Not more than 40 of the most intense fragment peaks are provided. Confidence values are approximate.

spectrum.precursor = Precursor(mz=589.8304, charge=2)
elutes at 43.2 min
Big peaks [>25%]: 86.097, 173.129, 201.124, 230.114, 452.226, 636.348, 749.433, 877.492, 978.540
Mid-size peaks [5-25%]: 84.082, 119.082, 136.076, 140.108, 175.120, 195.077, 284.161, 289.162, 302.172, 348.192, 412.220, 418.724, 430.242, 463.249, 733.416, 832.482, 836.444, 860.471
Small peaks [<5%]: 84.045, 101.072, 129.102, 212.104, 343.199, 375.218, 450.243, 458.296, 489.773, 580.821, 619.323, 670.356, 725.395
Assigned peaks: 84.045 = immonium Q-NH3; 86.097 = immonium L/I; 101.072 = immonium Q; 136.076 = immonium Y; 173.129 = a_2; 175.120 = y_1; 201.124 = b_2; 212.104 = int. TQ-H2O; 230.114 = int. TQ; 284.161 = b_3-H2O; 289.162 = y_2; 302.172 = b_3; 343.199 = int. ITQ; 348.192 = int. K(+56.03)Y; 375.218 = y_5++; 412.220 = b_4-H2O; 452.226 = y_3; 489.773 = y_7++; 580.821 = precursor-H2O++; 619.323 = y_4-NH3; 636.348 = y_4; 749.433 = y_5; 860.471 = y_6-NH3; 877.492 = y_6; 978.540 = y_7
Possible peptides: {"SITQIK(+56.03)YNR": "90%"}
Modifications: propionylation on K6; Elemental formula: C52H87N15O16; Monoisotopic mass: 1177.6455 Da; Precursor error: +0.6 ppm; Explained intensity: 79%; Bonds covered: 7 of 8; Protein match: Eukaryotic translation initiation factor 3 subunit I (EIF3I, Q13347); Measured neutral mass: 1177.646 Da

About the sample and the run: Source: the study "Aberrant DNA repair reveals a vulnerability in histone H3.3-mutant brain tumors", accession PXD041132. Sample organism: Homo sapiens. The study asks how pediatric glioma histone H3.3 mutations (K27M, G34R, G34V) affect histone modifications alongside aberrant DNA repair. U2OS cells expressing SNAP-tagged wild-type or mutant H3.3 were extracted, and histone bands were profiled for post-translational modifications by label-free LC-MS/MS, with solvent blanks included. Sample conditions: strain: U2OS; material: cells (histone gel bands from total extract). Digest: trypsin. Instrument: Q Exactive HF; fragmentation: HCD.